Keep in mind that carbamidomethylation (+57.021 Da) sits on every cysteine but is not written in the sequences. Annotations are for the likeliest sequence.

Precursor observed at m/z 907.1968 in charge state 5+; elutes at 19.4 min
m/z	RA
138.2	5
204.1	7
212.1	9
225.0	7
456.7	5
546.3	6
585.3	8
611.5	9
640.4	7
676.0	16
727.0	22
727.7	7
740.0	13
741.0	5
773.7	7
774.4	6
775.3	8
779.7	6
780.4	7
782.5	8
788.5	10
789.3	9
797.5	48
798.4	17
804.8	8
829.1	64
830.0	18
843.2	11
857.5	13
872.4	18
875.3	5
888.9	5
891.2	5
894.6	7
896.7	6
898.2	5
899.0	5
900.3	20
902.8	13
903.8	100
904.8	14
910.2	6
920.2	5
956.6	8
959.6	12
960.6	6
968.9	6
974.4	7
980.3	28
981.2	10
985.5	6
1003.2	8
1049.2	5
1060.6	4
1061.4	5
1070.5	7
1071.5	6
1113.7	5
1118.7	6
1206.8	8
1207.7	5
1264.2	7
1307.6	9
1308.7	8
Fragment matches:
* 546.3 = y(4)
* 775.3 = y(6)
* 456.7 = y(7)²⁺
* 1070.5 = y(9)
* 585.3 = y(10)²⁺
* 727.0 = y(13)²⁺
* 920.2 = y(16)²⁺
* 1049.2 = y(18)²⁺
* 1206.8 = y(21)²⁺
* 1264.2 = y(22)²⁺
* 843.2 = y(22)³⁺
* 1307.6 = y(23)²⁺
* 872.4 = y(23)³⁺
* 980.3 = y(26)³⁺
* 225.0 = b(2)
* 611.5 = b(11)²⁺
* 676.0 = b(12)²⁺
* 740.0 = b(13)²⁺
* 797.5 = b(14)²⁺
* 902.8 = b(16)²⁺
* 959.6 = b(17)²⁺
* 1003.2 = b(18)²⁺
* 1060.6 = b(19)²⁺
* 788.5 = b(14)-H2O²⁺
* 1071.5 = y(9) iso1
Match: HSQGLRDQGNQEQDPNISN[Deamidated]GEEEEEKEPGEVGTHNDNQER via the M+1 peak
Confidence: fairly confident
Share of listed intensity explained: 39%
Protein match: SPARC-like protein 1 (SPARCL1, Q14515)
Residues the ladder does not order: H1-S2, Q3-Q11, P15-N16, G20-E22, E25-E27, P28-E30, G32-T33, N35-D36, N37-R40

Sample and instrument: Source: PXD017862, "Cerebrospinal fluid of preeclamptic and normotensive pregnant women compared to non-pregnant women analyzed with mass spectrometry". Biological source: Homo sapiens. Experimental condition: material: cerebrospinal fluid; clinical group: non-pregnant. The digesting enzyme was trypsin. The fragmentation method was HCD, and the measurements were made on Orbitrap Fusion Lumos. Fragment masses are of low resolution, good to about 0.5 m/z.